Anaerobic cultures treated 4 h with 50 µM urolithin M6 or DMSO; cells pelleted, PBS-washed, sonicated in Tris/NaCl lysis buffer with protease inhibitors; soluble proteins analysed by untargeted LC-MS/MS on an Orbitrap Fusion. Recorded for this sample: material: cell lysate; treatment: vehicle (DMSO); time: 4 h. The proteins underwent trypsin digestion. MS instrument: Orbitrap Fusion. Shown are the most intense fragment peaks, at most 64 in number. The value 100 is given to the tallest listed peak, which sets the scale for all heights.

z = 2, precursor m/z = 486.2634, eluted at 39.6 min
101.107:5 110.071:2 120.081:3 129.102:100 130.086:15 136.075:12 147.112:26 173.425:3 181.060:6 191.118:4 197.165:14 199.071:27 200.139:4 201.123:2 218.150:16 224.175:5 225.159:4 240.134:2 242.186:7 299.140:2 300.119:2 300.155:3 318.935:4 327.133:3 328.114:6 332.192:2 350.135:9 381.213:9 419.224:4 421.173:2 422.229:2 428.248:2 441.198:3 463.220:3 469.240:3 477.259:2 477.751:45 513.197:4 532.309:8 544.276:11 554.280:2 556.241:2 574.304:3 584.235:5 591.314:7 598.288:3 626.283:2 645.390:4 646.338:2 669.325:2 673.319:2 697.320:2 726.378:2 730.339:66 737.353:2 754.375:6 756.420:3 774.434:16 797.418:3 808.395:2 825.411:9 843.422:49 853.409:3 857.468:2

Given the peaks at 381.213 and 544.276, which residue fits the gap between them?
Here the gap is 163.063, a match for tyrosine (Y) with its residue mass of 163.063.

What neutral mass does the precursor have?
970.512 Da, calculated as (m/z − 1.00728) × 2.

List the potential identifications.
1. KLGEYYAK: 0.99

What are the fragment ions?
101.11 → a1
129.10 → y1-H2O
130.09 → y1-NH3
136.08 → immonium Y
147.11 → y1
200.14 → y2-H2O
201.12 → y2-NH3
218.15 → y2
224.18 → b2-H2O
225.16 → b2-NH3
242.19 → b2
299.14 → int YY-CO
300.16 → int LGE
327.13 → int YY
350.14 → int GEY
381.21 → y3
428.25 → b4
463.22 → int LGEY
477.26 → precursor-H2O++
477.75 → precursor-NH3++
513.20 → int GEYY
544.28 → y4
591.31 → b5
673.32 → y5
726.38 → a6
730.34 → y6
737.35 → b6-NH3
754.38 → b6
797.42 → a7
825.41 → b7
843.42 → y7